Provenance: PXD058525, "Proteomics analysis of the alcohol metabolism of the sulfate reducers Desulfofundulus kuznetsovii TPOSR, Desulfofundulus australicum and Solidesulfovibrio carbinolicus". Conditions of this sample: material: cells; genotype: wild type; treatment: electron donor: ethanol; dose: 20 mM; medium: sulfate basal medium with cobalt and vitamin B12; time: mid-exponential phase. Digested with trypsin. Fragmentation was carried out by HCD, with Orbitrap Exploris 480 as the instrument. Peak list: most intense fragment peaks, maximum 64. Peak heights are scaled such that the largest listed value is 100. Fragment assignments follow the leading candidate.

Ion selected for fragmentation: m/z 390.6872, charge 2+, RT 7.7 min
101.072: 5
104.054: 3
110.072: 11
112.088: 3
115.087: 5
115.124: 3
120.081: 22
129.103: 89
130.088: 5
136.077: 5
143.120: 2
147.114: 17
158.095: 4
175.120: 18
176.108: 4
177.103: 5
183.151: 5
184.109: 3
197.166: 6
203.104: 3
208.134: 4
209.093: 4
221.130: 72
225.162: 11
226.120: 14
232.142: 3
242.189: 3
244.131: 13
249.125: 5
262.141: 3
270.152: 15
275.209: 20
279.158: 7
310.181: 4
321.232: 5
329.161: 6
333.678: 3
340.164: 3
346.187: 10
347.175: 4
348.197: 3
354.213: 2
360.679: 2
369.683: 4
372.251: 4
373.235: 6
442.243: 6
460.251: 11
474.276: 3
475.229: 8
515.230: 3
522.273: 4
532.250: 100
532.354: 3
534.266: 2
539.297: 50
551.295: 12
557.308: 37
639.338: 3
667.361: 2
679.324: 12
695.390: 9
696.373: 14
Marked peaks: 532.250 y(5); 221.130 a(2); 120.081 F immonium; 175.120 y(1); 679.324 y(6); 346.187 y(3); 475.229 y(4); 329.161 y(3)-NH3; 249.125 b(2); 158.095 y(1)-NH3; 340.164 y(6)(2+); 232.142 y(2); 112.088 R-NH3 immonium; 515.230 y(5)-NH3
Top candidate: TFGENGR (prob. 99%)
Modified residues: none
Molecular formula: C32H49N11O12
Calculated monoisotopic mass: 779.3562 Da
Explained intensity: 37%
Bond coverage: 6 of 6
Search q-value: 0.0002
Precursor neutral mass: 779.360 Da